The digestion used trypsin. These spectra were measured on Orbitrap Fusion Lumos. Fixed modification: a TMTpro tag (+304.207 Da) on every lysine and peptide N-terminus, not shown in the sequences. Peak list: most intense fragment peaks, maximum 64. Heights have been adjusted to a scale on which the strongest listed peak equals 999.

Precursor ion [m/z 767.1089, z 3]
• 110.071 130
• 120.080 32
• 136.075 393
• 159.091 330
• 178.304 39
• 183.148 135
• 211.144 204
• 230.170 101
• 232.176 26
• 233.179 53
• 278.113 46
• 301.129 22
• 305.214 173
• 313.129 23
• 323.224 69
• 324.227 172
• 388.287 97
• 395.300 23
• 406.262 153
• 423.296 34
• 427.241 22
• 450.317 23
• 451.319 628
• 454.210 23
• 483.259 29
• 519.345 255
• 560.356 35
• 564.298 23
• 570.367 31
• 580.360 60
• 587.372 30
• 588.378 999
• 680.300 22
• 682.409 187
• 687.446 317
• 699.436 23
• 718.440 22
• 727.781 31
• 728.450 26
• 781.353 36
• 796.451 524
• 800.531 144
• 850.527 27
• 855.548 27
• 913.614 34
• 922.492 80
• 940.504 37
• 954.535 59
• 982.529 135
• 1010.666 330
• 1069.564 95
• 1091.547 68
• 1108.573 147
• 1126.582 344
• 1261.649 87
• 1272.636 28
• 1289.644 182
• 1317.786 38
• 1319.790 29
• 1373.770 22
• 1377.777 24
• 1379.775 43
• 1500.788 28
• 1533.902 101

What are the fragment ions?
{"110.07": "imm H", "136.08": "imm Y", "159.09": "imm W", "183.15": "internal PL-CO", "211.14": "internal PL", "278.11": "internal YN", "301.13": "internal NW", "305.21": "whole tag", "324.23": "internal PLL", "406.26": "b(1)", "423.30": "internal PLLV", "451.32": "y(1)", "519.35": "b(2)", "560.36": "internal PLLVH", "570.37": "y(2)-H2O", "587.37": "y(7)++", "588.38": "y(2)", "682.41": "b(3)", "687.45": "y(3)", "796.45": "b(4)", "800.53": "y(4)", "913.61": "y(5)", "954.54": "a(5)", "982.53": "b(5)", "1010.67": "y(6)", "1069.56": "b(6)", "1108.57": "b(7)-H2O", "1126.58": "b(7)", "1261.65": "a(8)", "1289.64": "b(8)", "1317.79": "y(9)"}

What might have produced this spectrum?
TIYNWSGYPLLVHK
P(correct): 0.99